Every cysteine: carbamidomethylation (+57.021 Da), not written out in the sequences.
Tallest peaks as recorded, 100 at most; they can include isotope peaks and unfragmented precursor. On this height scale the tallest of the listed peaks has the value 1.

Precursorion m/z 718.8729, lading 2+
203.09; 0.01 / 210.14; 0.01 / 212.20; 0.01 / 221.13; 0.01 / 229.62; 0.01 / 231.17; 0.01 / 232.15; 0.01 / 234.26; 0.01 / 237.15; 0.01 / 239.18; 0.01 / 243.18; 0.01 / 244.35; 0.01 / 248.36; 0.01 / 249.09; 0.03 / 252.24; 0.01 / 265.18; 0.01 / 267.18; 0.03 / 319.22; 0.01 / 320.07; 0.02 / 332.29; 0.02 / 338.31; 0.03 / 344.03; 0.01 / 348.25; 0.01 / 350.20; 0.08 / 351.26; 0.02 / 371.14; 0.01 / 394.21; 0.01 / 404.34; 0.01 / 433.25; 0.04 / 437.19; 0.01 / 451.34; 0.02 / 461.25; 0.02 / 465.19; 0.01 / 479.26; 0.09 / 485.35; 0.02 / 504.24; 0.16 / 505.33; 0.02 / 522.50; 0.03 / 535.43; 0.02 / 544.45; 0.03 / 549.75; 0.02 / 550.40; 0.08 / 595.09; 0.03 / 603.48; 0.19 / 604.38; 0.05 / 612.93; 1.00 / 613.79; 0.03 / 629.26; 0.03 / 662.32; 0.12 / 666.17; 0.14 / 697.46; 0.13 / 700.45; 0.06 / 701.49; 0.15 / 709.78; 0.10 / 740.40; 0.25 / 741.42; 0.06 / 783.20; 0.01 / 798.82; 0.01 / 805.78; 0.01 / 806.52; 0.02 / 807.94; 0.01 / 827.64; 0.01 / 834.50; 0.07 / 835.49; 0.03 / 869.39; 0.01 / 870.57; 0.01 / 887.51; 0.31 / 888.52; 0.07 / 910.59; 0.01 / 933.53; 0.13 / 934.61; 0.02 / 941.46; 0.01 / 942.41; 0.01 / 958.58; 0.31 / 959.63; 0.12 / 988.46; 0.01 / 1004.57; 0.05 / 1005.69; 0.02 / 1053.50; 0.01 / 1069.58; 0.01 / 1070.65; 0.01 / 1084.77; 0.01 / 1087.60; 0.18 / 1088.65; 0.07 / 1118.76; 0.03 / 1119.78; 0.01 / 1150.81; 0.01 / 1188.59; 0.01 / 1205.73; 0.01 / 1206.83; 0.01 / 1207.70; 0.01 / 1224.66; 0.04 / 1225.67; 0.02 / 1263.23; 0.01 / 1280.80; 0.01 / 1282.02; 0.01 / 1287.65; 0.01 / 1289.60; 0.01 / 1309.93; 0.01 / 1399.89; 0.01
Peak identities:
332.29 b3-H2O
350.20 b3
351.26 b3 iso1
433.25 y4
451.34 a4
479.26 b4
504.24 y5
505.33 y5 iso1
522.50 a5
535.43 y10-H2O²⁺
544.45 y10²⁺
550.40 b5
603.48 y6
604.38 y6 iso1
612.93 y11²⁺
662.32 y12²⁺
697.46 b6
709.78 precursor-H2O²⁺
740.40 y7
741.42 y7 iso1
834.50 b7
835.49 b7 iso1
887.51 y8
888.52 y8 iso1
933.53 b8
934.61 b8 iso1
958.58 y9
959.63 y9 iso1
1004.57 b9
1005.69 b9 iso1
1087.60 y10
1088.65 y10 iso1
1118.76 b10
1119.78 b10 iso1
1224.66 y11
1225.67 y11 iso1
Proposed peptide: IVHEAFHVANSGR (0.99)
PTMs: none; Bond coverage: 10 of 12; Stretches of unproven order: S11-R13

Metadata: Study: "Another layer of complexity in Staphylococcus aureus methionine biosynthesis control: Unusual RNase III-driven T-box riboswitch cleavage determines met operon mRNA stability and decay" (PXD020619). Sample origin: Staphylococcus aureus subsp. aureus str. Newman. Conditions of this sample: strain: Newman; material: cells; medium: chemically defined medium without methionine; treatment: methionine addition after methionine deprivation; dose: 10 mM methionine. The protease used was trypsin. The fragment scans are low resolution (about ±0.5 m/z).